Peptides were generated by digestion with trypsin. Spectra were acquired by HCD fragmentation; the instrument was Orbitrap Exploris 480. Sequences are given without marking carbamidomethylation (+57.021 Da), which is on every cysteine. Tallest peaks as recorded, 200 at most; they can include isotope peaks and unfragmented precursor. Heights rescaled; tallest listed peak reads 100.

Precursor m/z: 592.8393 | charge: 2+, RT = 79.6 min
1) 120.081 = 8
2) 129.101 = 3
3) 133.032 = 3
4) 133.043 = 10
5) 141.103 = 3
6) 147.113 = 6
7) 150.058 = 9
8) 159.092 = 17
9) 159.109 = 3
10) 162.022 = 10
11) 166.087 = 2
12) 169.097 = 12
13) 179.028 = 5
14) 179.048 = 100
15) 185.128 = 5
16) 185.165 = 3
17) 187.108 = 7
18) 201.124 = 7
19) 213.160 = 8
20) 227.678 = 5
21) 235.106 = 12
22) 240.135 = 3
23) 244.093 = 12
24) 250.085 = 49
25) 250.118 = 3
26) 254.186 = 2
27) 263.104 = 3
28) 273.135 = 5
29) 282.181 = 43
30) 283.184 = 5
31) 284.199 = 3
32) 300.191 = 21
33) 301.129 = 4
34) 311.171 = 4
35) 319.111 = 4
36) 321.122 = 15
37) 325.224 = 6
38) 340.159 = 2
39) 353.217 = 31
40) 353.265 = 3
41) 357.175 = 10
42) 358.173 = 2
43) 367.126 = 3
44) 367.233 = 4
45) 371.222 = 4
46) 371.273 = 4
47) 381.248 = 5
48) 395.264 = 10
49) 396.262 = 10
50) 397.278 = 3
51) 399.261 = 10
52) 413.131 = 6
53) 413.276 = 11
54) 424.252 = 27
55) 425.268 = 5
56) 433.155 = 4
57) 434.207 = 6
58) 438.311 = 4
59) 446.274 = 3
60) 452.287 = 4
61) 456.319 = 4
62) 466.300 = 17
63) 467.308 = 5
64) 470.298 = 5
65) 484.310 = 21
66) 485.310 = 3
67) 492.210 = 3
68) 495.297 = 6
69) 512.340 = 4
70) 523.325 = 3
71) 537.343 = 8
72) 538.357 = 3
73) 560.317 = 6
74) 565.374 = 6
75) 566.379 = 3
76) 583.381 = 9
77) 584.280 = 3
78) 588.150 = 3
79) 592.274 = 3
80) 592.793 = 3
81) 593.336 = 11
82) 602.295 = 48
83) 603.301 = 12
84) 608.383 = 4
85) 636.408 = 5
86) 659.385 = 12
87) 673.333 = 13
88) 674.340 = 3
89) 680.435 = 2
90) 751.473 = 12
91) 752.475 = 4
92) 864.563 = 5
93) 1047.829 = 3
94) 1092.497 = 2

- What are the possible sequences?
  1) VSLVLAPALAAC - 99%

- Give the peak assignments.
  179.048,y1
250.085,y2
602.295,y6
282.181,b3-H2O
353.217,int. LAPA
424.252,int. PALAA
300.191,b3
321.122,y3
673.333,y7
751.473,b8
169.097,b2-H2O
603.301,y6 isotope
413.276,int. SLVL
399.261,b4
133.043,C(cam) immonium
583.381,b6
213.160,int. LV
201.124,int. SL
187.108,b2
565.374,b6-H2O
434.207,y4
864.563,b9
381.248,b4-H2O
185.128,int. LA
283.184,b3-H2O isotope
512.340,b5
752.475,b8 isotope
566.379,b6-H2O isotope
674.340,y7 isotope
240.135,int. APA
397.278,int. LVLA
185.165,int. LV-CO
284.199,int. VLA
680.435,b7

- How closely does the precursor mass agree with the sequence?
  Theoretical m/z 592.8390; mass error +0.5 ppm.

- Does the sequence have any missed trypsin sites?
  No missed cleavages.

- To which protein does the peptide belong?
  Thymidine phosphorylase (TYMP, P19971), residues 125 to 136.

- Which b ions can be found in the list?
  b2, b3, b4, b5, b6, b7, b8 and b9.